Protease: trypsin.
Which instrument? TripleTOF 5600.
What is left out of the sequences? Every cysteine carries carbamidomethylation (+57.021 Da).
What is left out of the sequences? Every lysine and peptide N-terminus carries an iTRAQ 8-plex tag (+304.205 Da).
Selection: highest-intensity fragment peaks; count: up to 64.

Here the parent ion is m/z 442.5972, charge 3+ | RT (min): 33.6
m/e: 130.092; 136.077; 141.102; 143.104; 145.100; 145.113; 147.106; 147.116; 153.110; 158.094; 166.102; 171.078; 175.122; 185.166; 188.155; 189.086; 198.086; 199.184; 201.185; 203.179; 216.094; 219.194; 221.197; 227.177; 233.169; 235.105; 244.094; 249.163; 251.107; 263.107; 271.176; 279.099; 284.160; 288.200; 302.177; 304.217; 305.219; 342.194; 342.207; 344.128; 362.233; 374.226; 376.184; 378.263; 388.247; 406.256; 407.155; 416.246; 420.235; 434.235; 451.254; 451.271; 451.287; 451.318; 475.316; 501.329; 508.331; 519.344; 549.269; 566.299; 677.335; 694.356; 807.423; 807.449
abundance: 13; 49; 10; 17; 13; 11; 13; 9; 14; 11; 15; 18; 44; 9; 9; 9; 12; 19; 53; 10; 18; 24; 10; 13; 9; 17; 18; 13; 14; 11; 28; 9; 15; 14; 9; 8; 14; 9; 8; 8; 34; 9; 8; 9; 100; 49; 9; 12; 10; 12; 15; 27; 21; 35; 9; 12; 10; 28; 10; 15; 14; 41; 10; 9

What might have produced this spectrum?
TIIQDYIR
Posterior probability: 0.99

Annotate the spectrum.
- imm(Y), 136.077
- y1-NH3, 158.094
- y1, 175.122
- y2-NH3, 271.176
- y2, 288.200
- a1, 378.263
- b1, 406.256
- int QDY, 407.155
- y3-NH3, 434.235
- y3, 451.271
- b2-H2O, 501.329
- b2, 519.344
- y4-NH3, 549.269
- y4, 566.299
- y5-NH3, 677.335
- y5, 694.356
- y6, 807.423

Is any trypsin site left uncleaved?
No site was missed.

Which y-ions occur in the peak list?
y1, y2, y3, y4, y5 and y6.

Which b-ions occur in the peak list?
b1 and b2.

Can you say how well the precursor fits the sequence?
The deviation from the calculated m/z of 442.5959 is +3.0 ppm.